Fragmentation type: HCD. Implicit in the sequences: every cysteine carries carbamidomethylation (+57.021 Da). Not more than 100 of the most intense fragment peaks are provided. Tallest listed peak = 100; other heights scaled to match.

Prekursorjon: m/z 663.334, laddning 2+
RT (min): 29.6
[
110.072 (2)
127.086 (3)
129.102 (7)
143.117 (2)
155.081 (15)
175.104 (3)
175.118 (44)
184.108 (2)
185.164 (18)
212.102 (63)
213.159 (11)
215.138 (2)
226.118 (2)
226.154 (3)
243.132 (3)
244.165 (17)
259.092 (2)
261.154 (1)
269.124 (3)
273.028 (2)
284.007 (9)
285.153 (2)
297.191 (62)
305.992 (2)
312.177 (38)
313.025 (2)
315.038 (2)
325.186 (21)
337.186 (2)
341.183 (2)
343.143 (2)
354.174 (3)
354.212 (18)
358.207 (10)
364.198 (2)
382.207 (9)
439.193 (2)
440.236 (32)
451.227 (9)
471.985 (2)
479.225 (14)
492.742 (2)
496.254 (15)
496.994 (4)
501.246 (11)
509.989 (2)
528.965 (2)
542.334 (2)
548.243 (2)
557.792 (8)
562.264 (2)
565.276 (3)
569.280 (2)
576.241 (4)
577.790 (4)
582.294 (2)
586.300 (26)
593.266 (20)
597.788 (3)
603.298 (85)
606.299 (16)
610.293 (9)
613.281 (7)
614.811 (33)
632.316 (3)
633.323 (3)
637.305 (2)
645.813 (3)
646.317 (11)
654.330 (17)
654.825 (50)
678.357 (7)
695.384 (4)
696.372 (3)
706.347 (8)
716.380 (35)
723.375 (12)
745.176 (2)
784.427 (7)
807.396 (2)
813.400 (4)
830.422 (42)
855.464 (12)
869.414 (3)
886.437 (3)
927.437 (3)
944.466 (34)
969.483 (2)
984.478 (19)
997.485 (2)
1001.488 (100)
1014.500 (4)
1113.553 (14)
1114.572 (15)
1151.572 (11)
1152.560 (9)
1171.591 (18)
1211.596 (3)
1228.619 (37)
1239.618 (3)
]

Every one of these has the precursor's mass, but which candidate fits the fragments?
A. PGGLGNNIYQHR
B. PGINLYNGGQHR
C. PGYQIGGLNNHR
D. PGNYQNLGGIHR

The peptide is PGGLGNNIYQHR (A). b and y ion matches: 24 for A, 13 for B, 9 for C and 10 for D.

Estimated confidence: fairly confident, 90%
Assignments: 175.118 -> y1 | 312.177 -> y2 | 440.236 -> y3 | 603.298 -> y4 | 716.380 -> y5 | 830.422 -> y6 | 944.466 -> y7 | 1001.488 -> y8 | 501.246 -> y8++ | 1114.572 -> y9 | 557.792 -> y9++ | 1171.591 -> y10 | 586.300 -> y10++ | 1228.619 -> y11 | 614.811 -> y11++ | 155.081 -> b2 | 212.102 -> b3 | 325.186 -> b4 | 382.207 -> b5 | 496.254 -> b6 | 610.293 -> b7 | 723.375 -> b8 | 886.437 -> b9 | 1014.500 -> b10 | 813.400 -> y6-NH3 | 927.437 -> y7-NH3 | 577.790 -> y10-NH3++ | 1211.596 -> y11-NH3 | 606.299 -> y11-NH3++ | 364.198 -> b5-H2O | 479.225 -> b6-NH3 | 593.266 -> b7-NH3 | 706.347 -> b8-NH3 | 869.414 -> b9-NH3 | 127.086 -> a2 | 184.108 -> a3 | 297.191 -> a4 | 354.212 -> a5 | 582.294 -> a7 | 695.384 -> a8 | 654.330 -> precursor-H2O++ | 654.825 -> precursor-NH3++ | 285.153 -> internal-LGN | 110.072 -> imm. H